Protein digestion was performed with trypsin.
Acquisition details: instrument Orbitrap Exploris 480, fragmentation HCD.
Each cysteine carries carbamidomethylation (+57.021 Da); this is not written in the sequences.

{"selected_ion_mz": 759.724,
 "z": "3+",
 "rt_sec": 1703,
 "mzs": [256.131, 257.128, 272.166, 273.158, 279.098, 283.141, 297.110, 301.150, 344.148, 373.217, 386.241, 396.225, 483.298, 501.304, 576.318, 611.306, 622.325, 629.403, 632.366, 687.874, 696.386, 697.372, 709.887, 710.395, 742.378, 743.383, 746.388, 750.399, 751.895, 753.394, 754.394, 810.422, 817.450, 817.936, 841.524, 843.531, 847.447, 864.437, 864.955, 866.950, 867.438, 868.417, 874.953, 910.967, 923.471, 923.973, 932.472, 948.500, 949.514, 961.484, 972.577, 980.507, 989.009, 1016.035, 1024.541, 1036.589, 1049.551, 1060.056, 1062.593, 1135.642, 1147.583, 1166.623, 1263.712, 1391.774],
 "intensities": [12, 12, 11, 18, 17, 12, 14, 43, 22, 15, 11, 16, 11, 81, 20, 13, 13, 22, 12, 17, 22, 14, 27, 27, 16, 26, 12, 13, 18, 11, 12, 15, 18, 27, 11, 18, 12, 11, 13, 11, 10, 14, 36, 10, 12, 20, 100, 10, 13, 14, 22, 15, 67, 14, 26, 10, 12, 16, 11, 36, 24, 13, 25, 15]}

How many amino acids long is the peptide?
21 residues in total.

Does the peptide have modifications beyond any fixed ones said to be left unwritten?
Negative.

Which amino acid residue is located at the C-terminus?
Lysine, symbol K.

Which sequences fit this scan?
{"GTAALDDLEQQYETLKPSGLK": 0.99}

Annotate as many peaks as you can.
257.13 (internal-QQ), 273.16 (a(4)), 283.14 (b(4)-H2O), 301.15 (b(4)), 344.15 (internal-LDD), 386.24 (y(4)-H2O), 396.23 (b(5)-H2O), 483.30 (y(5)-H2O), 501.30 (y(5)), 629.40 (y(6)), 632.37 (y(11) 2+), 687.87 (y(12)-NH3 2+), 696.39 (y(12) 2+), 751.90 (y(13)-H2O 2+), 817.45 (y(14) 2+), 843.53 (y(8)), 868.42 (b(9)-H2O), 874.95 (y(15) 2+), 923.47 (y(16)-H2O 2+), 923.97 (y(16)-NH3 2+), 932.47 (y(16) 2+), 972.58 (y(9)), 980.51 (y(17)-NH3 2+), 989.01 (y(17) 2+), 1016.04 (y(18)-NH3 2+), 1024.54 (y(18) 2+), 1060.06 (y(19) 2+), 1135.64 (y(10)), 1263.71 (y(11)), 1391.77 (y(12))

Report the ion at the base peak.
The peak at m/z 932.472 is y(16) 2+: the last 16 residues (DDLEQQYETLKPSGLK), charge 2+.

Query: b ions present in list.
b4.